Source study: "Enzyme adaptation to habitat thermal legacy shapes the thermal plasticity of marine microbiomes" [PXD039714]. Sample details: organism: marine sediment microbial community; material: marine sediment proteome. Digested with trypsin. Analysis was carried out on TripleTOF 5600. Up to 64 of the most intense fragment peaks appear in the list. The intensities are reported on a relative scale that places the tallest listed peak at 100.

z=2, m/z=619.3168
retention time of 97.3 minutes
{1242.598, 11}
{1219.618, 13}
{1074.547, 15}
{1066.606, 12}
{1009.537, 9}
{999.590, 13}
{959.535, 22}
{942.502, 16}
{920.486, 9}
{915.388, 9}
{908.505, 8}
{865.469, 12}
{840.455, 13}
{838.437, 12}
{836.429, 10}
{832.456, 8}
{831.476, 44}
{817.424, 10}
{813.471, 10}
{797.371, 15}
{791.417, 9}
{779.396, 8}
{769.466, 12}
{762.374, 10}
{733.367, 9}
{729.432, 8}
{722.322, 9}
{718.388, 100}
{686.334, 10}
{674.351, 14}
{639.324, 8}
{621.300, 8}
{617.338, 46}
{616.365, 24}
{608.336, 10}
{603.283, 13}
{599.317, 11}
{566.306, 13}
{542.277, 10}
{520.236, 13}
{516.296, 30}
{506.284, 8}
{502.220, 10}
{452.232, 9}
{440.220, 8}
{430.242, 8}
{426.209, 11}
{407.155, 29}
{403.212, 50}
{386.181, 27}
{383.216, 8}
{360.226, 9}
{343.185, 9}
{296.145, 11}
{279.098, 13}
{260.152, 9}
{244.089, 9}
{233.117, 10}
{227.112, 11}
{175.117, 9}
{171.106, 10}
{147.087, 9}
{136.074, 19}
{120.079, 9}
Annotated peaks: 175.117 y1, 403.212 y3, 516.296 y4, 617.338 y5, 718.388 y6, 831.476 y7, 959.535 y8, 1074.547 y9, 279.098 b2, 407.155 b3, 520.236 b4, 621.300 b5, 722.322 b6, 386.181 y3-NH3, 813.471 y7-H2O, 942.502 y8-NH3, 502.220 b4-H2O, 603.283 b5-H2O, 817.424 b7-H2O, 136.074 Imm-Y
Peptide call: YDQLTTLPMR
Confidence in the match: confident
PTMs: none | Chemical formula: C54H88N14O17S | Monoisotopic mass: 1236.6173 Da | Mass error: +1.4 ppm | Intensity explained: 52%